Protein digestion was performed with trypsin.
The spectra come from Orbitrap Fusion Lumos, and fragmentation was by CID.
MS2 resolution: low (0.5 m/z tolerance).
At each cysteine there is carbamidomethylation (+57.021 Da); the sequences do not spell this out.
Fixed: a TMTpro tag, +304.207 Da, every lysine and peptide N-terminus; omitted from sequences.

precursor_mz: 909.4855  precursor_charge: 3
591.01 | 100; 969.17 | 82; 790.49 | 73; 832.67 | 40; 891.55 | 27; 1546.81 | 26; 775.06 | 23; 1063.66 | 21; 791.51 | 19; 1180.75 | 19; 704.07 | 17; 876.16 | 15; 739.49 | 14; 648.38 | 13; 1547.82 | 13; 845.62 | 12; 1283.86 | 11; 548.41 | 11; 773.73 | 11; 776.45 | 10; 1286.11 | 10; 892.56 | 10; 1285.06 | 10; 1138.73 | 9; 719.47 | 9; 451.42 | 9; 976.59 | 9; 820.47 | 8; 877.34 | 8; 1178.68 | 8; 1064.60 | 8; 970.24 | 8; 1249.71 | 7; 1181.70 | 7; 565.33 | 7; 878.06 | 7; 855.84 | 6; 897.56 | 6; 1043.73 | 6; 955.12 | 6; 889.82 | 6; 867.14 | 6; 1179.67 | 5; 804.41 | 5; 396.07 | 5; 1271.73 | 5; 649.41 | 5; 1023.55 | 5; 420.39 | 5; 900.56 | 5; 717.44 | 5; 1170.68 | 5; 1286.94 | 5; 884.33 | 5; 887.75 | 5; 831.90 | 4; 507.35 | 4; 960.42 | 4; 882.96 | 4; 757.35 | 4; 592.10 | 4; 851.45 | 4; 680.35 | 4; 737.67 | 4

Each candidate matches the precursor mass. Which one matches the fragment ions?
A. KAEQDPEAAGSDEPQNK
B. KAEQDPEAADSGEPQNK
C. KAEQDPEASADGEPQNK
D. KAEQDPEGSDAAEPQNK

Selected: B, KAEQDPEAADSGEPQNK. The b and y ion matches total 18 for A, 22 for B, 18 for C and 14 for D.

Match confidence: 99%
Peak annotations: 451.42 y1; 548.41 y2-NH3; 565.33 y2; 591.01 b5^2+; 704.07 b7^2+; 737.67 b1; 739.49 b8^2+; 775.06 b9^2+; 790.49 y4; 791.51 y4 M+1; 832.67 b10^2+; 867.14 b11-H2O^2+; 876.16 b11^2+; 969.17 b13^2+; 976.59 y6; 1063.66 y7; 1064.60 y7 M+1; 1138.73 b16^2+; 1178.68 y8; 1179.67 y8 M+1; 1180.75 b5; 1181.70 b5 M+1; 1249.71 y9; 1546.81 y12; 1547.82 y12 M+1